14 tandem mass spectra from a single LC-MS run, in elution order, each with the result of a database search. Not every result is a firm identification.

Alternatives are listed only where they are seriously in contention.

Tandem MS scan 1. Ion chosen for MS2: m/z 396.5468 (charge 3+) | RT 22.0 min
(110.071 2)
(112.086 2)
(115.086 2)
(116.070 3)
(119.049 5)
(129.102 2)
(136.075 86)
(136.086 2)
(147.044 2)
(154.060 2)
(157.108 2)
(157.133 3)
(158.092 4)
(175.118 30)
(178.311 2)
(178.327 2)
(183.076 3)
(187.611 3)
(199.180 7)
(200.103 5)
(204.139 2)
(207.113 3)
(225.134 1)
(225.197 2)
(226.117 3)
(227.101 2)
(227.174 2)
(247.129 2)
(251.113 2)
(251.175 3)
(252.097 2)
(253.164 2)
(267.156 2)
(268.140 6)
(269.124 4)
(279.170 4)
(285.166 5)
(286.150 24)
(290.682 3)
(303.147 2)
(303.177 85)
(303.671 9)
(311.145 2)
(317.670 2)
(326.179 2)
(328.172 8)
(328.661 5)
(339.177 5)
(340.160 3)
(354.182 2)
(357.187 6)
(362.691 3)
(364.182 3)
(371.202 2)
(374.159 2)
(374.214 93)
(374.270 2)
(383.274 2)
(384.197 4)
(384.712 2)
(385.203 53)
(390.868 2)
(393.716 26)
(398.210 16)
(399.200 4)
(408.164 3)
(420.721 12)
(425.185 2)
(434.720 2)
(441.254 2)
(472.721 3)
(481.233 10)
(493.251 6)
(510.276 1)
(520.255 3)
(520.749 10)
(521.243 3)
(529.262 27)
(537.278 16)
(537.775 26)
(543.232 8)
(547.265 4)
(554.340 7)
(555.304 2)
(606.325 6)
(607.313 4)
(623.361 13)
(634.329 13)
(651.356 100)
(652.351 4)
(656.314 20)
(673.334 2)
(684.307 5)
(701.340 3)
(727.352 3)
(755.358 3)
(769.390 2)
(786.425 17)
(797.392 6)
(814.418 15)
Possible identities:
1) LLRNGN[-17.0265]YAQR [medium]
Interpreted peaks:
651.356: b6
374.214: y3
136.075: imm Y
303.177: y2
175.118: y1
529.262: y9-NH3++
537.775: y9++
286.150: y2-NH3
786.425: a7
537.278: y4
814.418: b7
623.361: a6
634.329: b6-NH3
481.233: y8++
328.172: internal RNG
199.180: a2
554.340: b5
357.187: y3-NH3
797.392: b7-NH3
285.166: y2-H2O
200.103: internal AQ
269.124: y7+++
399.200: b7-NH3++
158.092: y1-NH3
520.255: y4-NH3
472.721: y8-NH3++
187.611: y3++
157.108: y1-H2O
227.174: b2
112.086: imm R-NH3
441.254: internal LRNG
390.868: prec-NH3+++
434.720: b8-NH3++
383.274: b3
317.670: b6-NH3++
326.179: b6++

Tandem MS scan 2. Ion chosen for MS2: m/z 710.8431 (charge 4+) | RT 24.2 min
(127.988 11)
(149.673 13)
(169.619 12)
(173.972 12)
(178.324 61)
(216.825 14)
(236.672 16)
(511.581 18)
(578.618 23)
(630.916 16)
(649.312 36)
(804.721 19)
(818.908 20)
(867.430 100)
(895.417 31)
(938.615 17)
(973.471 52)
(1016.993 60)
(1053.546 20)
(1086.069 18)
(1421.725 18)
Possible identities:
1) AASQAPNPASPDPSQPAAEPHRETQTGK [fairly high]
Theoretical neutral mass: 2839.3485 Da
Precursor mass error: -1.8 ppm
Explained intensity: 65%
Interpreted peaks:
867.430: y16++
1016.993: y19++
973.471: y18++
649.312: y18+++
895.417: b10
578.618: y16+++
1053.546: y9
818.908: y15++
804.721: y23+++
1421.725: y13

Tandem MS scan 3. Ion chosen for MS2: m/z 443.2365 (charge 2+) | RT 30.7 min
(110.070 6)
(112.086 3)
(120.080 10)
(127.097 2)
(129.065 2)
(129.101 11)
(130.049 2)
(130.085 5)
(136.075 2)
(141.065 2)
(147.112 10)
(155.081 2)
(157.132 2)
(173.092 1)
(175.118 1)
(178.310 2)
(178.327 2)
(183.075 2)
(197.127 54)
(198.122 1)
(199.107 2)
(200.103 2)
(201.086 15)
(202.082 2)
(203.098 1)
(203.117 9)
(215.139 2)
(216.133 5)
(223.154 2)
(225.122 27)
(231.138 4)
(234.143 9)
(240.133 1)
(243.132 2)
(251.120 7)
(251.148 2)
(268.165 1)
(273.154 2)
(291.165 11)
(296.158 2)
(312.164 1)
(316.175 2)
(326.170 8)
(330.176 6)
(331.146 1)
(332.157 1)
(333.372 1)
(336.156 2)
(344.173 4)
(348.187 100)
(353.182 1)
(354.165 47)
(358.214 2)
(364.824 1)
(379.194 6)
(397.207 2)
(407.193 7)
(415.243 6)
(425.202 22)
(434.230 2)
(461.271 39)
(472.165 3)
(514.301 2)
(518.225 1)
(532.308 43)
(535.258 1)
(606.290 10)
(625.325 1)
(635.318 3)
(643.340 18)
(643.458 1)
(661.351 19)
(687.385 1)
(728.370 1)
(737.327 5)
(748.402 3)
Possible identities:
1) ELE[-18.0106]ALGGSK [medium]
2) E[-18.0106]LEALGGSK [very low]
Positional isomers that this scan does not fully resolve.
Interpreted peaks (top candidate):
348.187: y4
354.165: b3
532.308: y6
461.271: y5
225.122: b2-H2O
425.202: b4
643.340: y7
291.165: y3
129.101: y1-H2O
147.112: y1
234.143: y2
326.170: a3
407.193: b4-H2O
330.176: y4-H2O
130.085: y1-NH3
216.133: y2-H2O
231.138: y5++
243.132: b2
397.207: a4
183.075: internal E[-18.0106]A
434.230: prec-H2O++
155.081: internal E[-18.0106]A-CO
336.156: b3-H2O
296.158: internal LE[-18.0106]A
202.082: internal GGS
215.139: a2
514.301: y6-H2O
273.154: y3-H2O
625.325: y7-H2O
353.182: internal E[-18.0106]ALG

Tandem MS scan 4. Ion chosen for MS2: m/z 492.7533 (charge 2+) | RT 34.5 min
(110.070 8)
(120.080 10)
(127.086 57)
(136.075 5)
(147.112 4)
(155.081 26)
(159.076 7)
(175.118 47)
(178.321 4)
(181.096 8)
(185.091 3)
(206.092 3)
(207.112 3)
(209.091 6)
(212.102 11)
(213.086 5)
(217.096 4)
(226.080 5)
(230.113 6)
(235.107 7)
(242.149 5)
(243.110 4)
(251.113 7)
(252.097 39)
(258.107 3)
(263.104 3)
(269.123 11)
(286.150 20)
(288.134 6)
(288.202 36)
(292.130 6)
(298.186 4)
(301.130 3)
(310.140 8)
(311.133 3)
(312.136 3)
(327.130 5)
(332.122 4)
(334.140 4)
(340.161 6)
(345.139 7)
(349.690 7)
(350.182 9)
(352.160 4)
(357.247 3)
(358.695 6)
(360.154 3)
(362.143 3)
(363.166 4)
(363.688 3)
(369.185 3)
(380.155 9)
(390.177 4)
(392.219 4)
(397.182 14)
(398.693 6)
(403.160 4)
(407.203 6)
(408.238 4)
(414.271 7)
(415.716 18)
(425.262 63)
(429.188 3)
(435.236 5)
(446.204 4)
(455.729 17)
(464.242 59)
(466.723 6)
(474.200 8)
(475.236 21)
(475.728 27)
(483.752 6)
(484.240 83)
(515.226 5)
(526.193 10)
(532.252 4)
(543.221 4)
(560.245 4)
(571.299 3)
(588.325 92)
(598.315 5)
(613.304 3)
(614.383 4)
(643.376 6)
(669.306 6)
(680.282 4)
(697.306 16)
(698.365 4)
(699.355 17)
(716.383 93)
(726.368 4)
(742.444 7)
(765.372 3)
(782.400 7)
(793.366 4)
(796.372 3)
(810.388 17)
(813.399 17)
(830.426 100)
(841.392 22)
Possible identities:
1) GPNQYHIR [high]
Theoretical neutral mass: 983.4937 Da
Precursor mass error: -1.7 ppm
Explained intensity: 74%
Interpreted peaks:
830.426: y6
716.383: y5
588.325: y4
484.240: prec-NH3++
425.262: y3
464.242: y7++
127.086: a2
175.118: y1
252.097: b3-NH3
288.202: y2
155.081: b2
286.150: y4-NH3++
415.716: y6++
813.399: y6-NH3
810.388: b7
455.729: y7-NH3++
699.355: y5-NH3
697.306: b6
397.182: b4
269.123: b3
212.102: internal PN
380.155: b4-NH3
350.182: y5-NH3++
110.070: imm H
251.113: b3-H2O
358.695: y5++
483.752: prec-H2O++
340.161: internal PNQ
292.130: internal QY
407.203: y6-NH3++
669.306: a6
136.075: imm Y
243.110: internal NQ
543.221: b5-NH3
680.282: b6-NH3
408.238: y3-NH3
560.245: b5
532.252: a5
793.366: b7-NH3
571.299: y4-NH3
429.188: internal QYH
301.130: internal YH
369.185: a4

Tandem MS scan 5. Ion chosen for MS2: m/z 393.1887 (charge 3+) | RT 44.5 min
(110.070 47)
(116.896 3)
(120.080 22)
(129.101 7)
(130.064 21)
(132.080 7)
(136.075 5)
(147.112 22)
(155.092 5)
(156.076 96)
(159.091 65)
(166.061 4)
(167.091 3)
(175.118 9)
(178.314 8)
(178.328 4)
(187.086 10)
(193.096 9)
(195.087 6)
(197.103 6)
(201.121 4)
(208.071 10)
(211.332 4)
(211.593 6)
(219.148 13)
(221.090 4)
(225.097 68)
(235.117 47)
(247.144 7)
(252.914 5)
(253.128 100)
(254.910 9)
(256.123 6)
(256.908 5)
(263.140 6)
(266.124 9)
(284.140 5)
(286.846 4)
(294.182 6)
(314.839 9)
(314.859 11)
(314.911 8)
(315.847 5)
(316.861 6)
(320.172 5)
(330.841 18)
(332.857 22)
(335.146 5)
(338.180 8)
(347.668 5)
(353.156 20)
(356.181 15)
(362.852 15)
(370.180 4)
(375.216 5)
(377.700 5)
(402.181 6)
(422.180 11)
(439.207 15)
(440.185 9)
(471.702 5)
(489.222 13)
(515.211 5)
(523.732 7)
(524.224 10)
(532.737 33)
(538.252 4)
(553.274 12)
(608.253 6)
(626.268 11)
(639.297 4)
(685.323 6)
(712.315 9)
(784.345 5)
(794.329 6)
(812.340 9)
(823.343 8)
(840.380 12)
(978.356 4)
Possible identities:
1) LSHQSWWPH [high]
Theoretical neutral mass: 1176.5465 Da
Precursor mass error: -1.9 ppm
Explained intensity: 59%
Interpreted peaks:
253.128: y2
156.076: y1
225.097: internal SH
159.091: imm W
235.117: y2-H2O
110.070: imm H
532.737: y8++
353.156: internal SHQ
439.207: y3
489.222: y7++
840.380: y6
553.274: b5
524.224: y8-NH3++
712.315: y5
266.124: internal HQ
440.185: internal SHQS
823.343: y6-NH3
338.180: b3
523.732: y8-H2O++
197.103: internal SH-CO
335.146: internal SHQ-H2O
320.172: b3-H2O
284.140: internal WP
370.180: b6++
201.121: b2

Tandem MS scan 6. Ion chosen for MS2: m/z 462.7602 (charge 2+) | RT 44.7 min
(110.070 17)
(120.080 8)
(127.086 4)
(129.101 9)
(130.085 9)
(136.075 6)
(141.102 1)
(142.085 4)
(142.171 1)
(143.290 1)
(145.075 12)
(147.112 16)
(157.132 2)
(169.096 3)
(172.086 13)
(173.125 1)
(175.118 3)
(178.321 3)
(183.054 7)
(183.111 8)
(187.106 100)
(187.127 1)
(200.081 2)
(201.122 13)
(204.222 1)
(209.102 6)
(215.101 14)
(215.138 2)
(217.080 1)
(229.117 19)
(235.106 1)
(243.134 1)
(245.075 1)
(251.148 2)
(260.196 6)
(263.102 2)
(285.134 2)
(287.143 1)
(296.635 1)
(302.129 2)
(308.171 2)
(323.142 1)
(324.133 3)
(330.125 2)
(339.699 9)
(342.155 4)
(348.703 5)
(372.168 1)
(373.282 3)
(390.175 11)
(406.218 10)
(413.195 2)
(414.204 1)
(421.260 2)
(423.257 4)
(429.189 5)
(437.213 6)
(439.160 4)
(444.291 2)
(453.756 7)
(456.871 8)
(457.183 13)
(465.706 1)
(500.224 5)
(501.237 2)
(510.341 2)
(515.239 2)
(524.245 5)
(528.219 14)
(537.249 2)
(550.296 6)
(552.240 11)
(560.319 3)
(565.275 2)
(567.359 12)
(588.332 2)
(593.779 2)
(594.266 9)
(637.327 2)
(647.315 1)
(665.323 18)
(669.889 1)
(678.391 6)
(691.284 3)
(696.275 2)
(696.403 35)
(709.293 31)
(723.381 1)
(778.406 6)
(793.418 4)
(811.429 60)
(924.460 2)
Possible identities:
1) LDEGHLIK [low]
2) LDEGHIIK [low]
These differ only by I and L, which have the same mass.
Interpreted peaks (top candidate):
811.429: y7
696.403: y6
229.117: b2
665.323: b6
110.070: imm H
147.112: y1
201.122: a2
567.359: y5
552.240: b5
406.218: y7++
130.085: y1-NH3
129.101: y1-H2O
339.699: y6-H2O++
453.756: prec-H2O++
778.406: b7
437.213: internal EGHL
260.196: y2
678.391: y6-H2O
524.245: a5
348.703: y6++
793.418: y7-H2O
373.282: y3
308.171: internal GHL
510.341: y4
637.327: a6
251.148: internal HL
647.315: b6-H2O
245.075: internal DE
217.080: internal DE-CO

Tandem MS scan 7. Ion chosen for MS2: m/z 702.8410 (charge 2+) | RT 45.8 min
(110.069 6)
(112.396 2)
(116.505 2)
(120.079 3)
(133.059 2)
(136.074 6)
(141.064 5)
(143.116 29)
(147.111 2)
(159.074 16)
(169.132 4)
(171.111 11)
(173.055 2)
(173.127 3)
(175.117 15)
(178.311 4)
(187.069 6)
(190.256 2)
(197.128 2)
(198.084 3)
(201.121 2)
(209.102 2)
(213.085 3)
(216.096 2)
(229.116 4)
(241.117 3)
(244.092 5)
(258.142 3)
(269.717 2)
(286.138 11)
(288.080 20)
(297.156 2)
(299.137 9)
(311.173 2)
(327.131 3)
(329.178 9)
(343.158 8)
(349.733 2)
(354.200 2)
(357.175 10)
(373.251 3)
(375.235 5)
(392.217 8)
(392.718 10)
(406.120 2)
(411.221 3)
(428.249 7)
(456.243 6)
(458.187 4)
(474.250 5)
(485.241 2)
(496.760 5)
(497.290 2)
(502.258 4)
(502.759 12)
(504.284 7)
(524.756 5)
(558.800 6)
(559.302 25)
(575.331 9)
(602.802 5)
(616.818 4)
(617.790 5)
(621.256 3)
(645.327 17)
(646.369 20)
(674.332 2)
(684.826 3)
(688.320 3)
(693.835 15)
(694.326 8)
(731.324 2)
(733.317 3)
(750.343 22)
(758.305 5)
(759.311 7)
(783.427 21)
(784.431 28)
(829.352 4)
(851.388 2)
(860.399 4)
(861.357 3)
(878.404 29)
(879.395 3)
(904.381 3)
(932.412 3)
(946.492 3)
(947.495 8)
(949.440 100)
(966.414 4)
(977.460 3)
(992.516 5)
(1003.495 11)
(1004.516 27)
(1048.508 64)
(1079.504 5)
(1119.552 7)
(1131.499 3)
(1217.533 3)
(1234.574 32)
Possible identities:
1) DGDLGYHAAMVVR picked at isotope +1 [high]
Theoretical neutral mass: 1402.6663 Da
Explained intensity: 30%
Interpreted peaks:
784.431: y7 13C
559.302: y10++ 13C
783.427: y7
646.369: y6
288.080: b3
175.117: y1
693.835: prec-NH3++
502.759: y9++ 13C
1003.495: y9
392.718: y7++ 13C
575.331: y5
947.495: y8 13C
392.217: y7++
759.311: b7 13C
558.800: y10++
136.074: imm Y
110.069: imm H
758.305: b7
458.187: b5
829.352: b8
502.258: y9++
946.492: y8
373.251: y3
621.256: b6
173.055: b2

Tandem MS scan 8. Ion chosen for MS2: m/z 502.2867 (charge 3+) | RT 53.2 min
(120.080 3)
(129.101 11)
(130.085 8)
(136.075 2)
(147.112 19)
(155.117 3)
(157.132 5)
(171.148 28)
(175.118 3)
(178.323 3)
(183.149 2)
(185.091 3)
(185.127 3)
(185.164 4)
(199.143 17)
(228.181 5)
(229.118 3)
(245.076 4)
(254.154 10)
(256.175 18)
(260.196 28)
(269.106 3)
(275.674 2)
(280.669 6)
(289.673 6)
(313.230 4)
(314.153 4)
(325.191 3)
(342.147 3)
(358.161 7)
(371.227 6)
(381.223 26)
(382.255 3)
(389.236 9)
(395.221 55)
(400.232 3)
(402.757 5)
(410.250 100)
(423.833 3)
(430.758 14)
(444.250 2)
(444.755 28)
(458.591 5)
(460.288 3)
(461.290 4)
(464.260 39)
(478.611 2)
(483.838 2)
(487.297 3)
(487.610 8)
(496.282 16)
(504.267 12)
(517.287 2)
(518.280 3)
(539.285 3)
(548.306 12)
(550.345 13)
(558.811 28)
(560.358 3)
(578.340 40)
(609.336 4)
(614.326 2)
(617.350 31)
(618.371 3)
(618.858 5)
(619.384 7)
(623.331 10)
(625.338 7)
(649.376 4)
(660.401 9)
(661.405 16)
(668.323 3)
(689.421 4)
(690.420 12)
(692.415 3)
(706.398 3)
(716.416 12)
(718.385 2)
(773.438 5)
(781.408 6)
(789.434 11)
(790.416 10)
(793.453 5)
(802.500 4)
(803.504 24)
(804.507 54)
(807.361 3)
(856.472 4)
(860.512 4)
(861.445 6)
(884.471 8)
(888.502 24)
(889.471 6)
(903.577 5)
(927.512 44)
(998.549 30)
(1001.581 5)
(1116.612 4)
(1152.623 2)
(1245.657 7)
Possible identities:
1) RVPGPAAT[-18.0106]GVIDELK [fairly high]
Theoretical neutral mass: 1503.8409 Da
Precursor mass error: -1.8 ppm
Explained intensity: 65%
Interpreted peaks:
410.250: b4
395.221: b9++
927.512: y9
578.340: b6
464.260: y9++
617.350: y5
998.549: y10
260.196: y2
444.755: b10++
558.811: b12++
888.502: b10
147.112: y1
256.175: b2
496.282: prec-H2O+++
550.345: a6
504.267: y4
716.416: y6
548.306: y11++
129.101: y1-H2O
789.434: b9
254.154: b5++
623.331: b13++
389.236: y3
130.085: y1-NH3
358.161: internal IDE
625.338: y13++
1245.657: b13
371.227: y3-H2O
289.673: b6++
280.669: b6-H2O++
773.438: y7
228.181: a2
1001.581: b11
856.472: y8
245.076: internal DE
1116.612: b12
860.512: a10
649.376: b7
120.080: b2-NH3++
382.255: a4
229.118: internal ID
325.191: b7++
1152.623: y12
614.326: b13-H2O++

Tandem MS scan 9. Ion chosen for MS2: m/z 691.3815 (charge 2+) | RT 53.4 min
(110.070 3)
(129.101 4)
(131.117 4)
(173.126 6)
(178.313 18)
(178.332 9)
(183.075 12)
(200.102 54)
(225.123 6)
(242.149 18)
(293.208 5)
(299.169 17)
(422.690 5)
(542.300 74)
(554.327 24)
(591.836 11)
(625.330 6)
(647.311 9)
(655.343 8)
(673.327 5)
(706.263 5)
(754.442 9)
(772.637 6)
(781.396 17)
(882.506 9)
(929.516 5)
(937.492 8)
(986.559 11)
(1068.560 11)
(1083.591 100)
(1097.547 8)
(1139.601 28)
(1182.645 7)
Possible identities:
1) AQVPGSLGHAFAVK [fairly high]
Theoretical neutral mass: 1380.7514 Da
Precursor mass error: -2.1 ppm
Explained intensity: 55%
Interpreted peaks:
1083.591: y11
542.300: y11++
200.102: b2
299.169: b3
183.075: b2-NH3
591.836: y12++
1182.645: y12
929.516: y9
129.101: y1-H2O
110.070: imm H

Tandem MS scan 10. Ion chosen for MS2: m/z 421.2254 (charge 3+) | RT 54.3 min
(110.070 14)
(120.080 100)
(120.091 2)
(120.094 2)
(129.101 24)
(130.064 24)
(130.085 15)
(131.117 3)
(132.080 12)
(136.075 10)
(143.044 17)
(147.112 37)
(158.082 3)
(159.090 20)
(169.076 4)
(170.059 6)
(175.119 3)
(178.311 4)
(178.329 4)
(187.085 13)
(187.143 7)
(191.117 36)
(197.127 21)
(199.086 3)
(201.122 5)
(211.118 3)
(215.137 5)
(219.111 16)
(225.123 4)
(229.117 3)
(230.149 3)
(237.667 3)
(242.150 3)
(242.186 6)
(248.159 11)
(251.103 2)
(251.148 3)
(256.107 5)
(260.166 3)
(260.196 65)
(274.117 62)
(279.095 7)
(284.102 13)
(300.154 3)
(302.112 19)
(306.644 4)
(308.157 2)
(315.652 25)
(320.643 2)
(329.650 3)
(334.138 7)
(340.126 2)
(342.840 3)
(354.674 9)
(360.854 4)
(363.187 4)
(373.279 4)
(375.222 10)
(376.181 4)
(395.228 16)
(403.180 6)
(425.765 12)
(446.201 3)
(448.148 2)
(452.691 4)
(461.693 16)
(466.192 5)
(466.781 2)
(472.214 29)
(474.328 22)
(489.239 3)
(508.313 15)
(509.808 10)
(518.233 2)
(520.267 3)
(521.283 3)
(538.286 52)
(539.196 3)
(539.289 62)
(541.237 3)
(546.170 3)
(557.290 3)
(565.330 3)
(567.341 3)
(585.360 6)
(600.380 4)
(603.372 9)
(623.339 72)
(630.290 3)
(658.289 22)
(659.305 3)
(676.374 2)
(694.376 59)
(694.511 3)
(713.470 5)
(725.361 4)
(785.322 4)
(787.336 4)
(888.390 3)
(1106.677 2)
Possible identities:
1) AREDWETILK picked at isotope +1 [high]
Theoretical neutral mass: 1259.6510 Da
Explained intensity: 25%
Interpreted peaks:
260.196: y2
147.112: y1
472.214: b4
129.101: y1-H2O
658.289: b5
474.328: y4
159.090: imm W
395.228: y6++
130.085: y1-NH3
603.372: y5
187.143: y3++
242.186: y2-H2O
585.360: y5-H2O
787.336: b6
373.279: y3
888.390: b7
329.650: b5++
211.118: b2-NH3
237.667: y4++
320.643: b5-H2O++

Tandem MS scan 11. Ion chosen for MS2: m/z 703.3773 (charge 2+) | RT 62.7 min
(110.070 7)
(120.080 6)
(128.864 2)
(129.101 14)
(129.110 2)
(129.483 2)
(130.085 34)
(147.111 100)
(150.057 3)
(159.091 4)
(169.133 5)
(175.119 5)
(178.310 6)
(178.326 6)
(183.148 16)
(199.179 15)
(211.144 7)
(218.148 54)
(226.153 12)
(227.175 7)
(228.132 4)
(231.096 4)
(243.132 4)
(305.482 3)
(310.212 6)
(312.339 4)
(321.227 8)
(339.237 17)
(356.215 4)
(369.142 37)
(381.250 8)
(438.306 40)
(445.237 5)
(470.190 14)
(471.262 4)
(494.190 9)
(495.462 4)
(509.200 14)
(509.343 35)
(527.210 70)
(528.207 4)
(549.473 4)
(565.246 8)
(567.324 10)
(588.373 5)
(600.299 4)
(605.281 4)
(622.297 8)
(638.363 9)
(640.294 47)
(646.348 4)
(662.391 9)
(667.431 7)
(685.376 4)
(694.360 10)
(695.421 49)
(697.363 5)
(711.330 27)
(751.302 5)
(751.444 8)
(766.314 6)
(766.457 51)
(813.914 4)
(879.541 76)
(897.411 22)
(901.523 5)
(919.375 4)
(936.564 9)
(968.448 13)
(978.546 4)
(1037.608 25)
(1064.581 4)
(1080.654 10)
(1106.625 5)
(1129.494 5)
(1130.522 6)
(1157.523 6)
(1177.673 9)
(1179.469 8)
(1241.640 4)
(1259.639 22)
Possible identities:
1) KPIVAWAIGTC[+47.9847]AK [fairly high]
Theoretical neutral mass: 1404.7435 Da
Precursor mass error: -2.5 ppm
Explained intensity: 75%
Interpreted peaks:
147.111: y1
879.541: b8
527.210: y5
218.148: y2
766.457: b7
695.421: b6
640.294: y6
438.306: b4
369.142: y3
509.343: b5
130.085: y1-NH3
711.330: y7
1037.608: b10
1259.639: b12
897.411: y8
339.237: b3
183.148: internal PI-CO
509.200: y5-H2O
129.101: y1-H2O
470.190: y4
968.448: y9
226.153: b2
567.324: internal PIVAW
936.564: b9
638.363: internal PIVAWA
381.250: internal PIVA
321.227: b3-H2O
211.144: internal PI
310.212: internal PIV
1241.640: b12-H2O
159.091: imm W

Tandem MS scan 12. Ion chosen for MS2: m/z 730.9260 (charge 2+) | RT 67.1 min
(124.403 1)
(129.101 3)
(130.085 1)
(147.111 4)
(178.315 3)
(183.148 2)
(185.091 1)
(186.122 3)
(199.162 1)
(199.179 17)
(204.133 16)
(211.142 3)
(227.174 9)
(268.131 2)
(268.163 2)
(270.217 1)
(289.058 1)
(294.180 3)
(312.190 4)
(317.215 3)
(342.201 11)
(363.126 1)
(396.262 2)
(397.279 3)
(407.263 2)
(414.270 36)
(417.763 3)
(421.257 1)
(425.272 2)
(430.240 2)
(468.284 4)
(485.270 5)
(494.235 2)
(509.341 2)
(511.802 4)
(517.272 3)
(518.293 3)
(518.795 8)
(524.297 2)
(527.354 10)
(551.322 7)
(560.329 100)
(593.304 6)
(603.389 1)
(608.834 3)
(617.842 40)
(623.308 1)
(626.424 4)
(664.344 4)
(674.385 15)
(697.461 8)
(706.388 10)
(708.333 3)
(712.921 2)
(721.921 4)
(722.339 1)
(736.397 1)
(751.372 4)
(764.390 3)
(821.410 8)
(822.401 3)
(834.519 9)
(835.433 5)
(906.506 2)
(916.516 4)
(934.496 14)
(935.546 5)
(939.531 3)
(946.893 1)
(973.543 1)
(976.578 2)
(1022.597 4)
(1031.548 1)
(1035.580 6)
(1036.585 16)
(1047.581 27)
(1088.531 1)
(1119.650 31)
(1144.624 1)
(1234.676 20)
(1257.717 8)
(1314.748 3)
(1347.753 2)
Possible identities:
1) ILDPSTHAVLPLGK [high]
Theoretical neutral mass: 1459.8399 Da
Precursor mass error: -1.7 ppm
Explained intensity: 79%
Interpreted peaks:
560.329: y11++
617.842: y12++
414.270: y4
1119.650: y11
1047.581: b10
1234.676: y12
199.179: a2
204.133: y2
674.385: y13++
934.496: b9
342.201: b3
527.354: y5
834.519: y8
227.174: b2
1257.717: b12
697.461: y7
551.322: y11-H2O++
593.304: internal PSTHAV
835.433: b8
626.424: y6
147.111: y1
721.921: prec-H2O++
468.284: y9++
511.802: y10++
1022.597: y10
417.763: y8++
129.101: y1-H2O
186.122: y2-H2O
317.215: y3
764.390: b7
1314.748: b13
608.834: y12-H2O++
211.142: internal LP
268.163: internal PLG
183.148: internal LP-CO
906.506: a9
396.262: y4-H2O
1347.753: y13
524.297: b10++
494.235: internal PSTHA
1144.624: b11
421.257: internal HAVL
736.397: a7
185.091: internal PS
130.085: y1-NH3

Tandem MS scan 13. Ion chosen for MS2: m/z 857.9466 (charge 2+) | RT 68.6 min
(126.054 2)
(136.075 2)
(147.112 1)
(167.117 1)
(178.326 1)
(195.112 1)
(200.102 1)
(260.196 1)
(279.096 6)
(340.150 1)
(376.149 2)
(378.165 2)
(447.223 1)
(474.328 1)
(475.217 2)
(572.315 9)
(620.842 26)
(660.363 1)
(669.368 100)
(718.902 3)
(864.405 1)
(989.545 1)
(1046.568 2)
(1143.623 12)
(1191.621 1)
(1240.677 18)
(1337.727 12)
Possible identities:
1) YDVPPPGGESLELTLK [high]
Theoretical neutral mass: 1713.8825 Da
Precursor mass error: -2.3 ppm
Explained intensity: 95%
Interpreted peaks:
669.368: y13++
620.842: y12++
1240.677: y12
1143.623: y11
1337.727: y13
572.315: y11++
279.096: b2
718.902: y14++
378.165: b3
136.075: imm Y
1046.568: y10
475.217: b4
195.112: internal PP
260.196: y2
660.363: y13-H2O++
447.223: a4
147.112: y1
474.328: y4
167.117: internal PP-CO
989.545: y9

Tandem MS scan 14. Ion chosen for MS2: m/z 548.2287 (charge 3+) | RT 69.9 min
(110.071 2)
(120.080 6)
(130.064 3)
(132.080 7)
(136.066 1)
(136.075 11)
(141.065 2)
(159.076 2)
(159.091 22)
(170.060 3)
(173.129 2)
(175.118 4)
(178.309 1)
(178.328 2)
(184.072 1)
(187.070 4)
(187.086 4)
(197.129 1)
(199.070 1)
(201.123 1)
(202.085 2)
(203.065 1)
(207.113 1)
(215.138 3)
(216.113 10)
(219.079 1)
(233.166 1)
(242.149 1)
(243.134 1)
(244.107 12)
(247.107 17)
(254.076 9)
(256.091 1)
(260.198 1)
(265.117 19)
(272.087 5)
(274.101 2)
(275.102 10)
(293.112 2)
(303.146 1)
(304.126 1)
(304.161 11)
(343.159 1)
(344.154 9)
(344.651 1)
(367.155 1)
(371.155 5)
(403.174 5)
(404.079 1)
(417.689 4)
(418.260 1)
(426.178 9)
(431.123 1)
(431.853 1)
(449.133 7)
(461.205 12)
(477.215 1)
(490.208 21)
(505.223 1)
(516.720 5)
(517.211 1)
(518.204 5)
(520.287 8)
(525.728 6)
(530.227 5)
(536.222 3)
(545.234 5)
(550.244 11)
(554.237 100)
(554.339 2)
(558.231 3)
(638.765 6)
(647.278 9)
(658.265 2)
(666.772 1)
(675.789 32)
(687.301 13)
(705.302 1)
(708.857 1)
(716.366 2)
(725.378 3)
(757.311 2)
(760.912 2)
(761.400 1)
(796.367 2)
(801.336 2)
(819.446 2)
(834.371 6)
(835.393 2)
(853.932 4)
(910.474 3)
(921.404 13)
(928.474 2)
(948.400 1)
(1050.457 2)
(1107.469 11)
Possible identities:
1) EYGWGESFHFC[+125.0477]R [high]
Theoretical neutral mass: 1641.6671 Da
Precursor mass error: -1.7 ppm
Explained intensity: 66%
Interpreted peaks:
554.237: y8++
675.789: y10++
159.091: imm W
265.117: a2
921.404: y6
687.301: y4
461.205: y6++
244.107: internal GW
1107.469: y8
136.075: imm Y
550.244: y3
275.102: b2-H2O
216.113: internal GW-CO
344.154: y4++
647.278: y9++
525.728: y7++
638.765: y9-NH3++
834.371: y5
120.080: imm F
516.720: y7-H2O++
518.204: b4-H2O
403.174: y2
545.234: y8-H2O++
175.118: y1
417.689: y5++
187.070: internal GE
274.101: internal GES
110.071: imm H
159.076: internal GE-CO
293.112: b2
757.311: y11++
1050.457: y7
431.853: y9+++
517.211: y7-NH3++
256.091: internal GES-H2O

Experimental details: Species listed for the study: Yarrowia lipolytica and Rhodotorula toruloides. The sample: strain: IFO0880; material: cells; method: label-free data-dependent acquisition, Orbitrap Fusion Lumos. Digestion of the proteins employed trypsin. Fragmentation type: HCD.